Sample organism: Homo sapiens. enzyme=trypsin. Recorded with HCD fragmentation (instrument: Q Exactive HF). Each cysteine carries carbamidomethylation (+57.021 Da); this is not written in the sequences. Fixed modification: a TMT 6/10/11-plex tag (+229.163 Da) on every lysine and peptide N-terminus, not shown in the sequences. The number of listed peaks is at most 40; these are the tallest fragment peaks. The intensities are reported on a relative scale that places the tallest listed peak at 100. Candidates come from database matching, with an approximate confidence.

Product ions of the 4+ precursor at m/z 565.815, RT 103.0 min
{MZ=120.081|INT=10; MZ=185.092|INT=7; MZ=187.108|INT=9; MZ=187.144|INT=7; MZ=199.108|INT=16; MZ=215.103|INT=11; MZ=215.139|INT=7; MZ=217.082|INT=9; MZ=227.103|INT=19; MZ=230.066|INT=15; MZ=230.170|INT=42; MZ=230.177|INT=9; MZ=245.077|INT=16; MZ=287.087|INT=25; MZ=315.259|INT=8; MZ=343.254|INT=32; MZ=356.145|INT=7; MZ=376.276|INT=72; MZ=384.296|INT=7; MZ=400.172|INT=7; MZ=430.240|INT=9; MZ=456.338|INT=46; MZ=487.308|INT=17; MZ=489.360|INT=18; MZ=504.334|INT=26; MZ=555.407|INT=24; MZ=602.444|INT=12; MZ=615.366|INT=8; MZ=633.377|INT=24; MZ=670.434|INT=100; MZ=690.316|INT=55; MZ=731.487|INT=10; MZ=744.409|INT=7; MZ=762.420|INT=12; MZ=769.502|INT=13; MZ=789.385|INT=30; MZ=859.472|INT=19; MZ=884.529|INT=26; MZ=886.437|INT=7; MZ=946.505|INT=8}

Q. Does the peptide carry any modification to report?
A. No, nothing to report.

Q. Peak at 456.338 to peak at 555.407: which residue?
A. The gap is 99.069, which matches valine (V), residue mass 99.068.

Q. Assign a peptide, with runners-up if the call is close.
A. LLVDVDESTLSPEEQK - 99%

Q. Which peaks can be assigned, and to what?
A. b4 (670.434), y1 (376.276), b2 (456.338), whole tag (230.170), b1 (343.254), y2 (504.334), b6 (884.529), b3 (555.407), y3 (633.377), internal PE (227.103), y5 (859.472), y2-NH3 (487.308), internal PE-CO (199.108), internal DE (245.077), b5 (769.502), y4 (762.420), internal VD (215.103), internal ES (217.082), y5++ (430.240), internal VD-CO (187.108), a1 (315.259), y6 (946.505), y3-H2O (615.366), internal SP (185.092), internal TL-CO (187.144), internal TL (215.139), y4-H2O (744.409), internal PEE (356.145)

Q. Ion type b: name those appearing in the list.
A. b1, b2, b3, b4, b5 and b6.

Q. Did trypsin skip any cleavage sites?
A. No site was missed.

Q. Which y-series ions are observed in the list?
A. y1, y2, y3, y4, y5 and y6.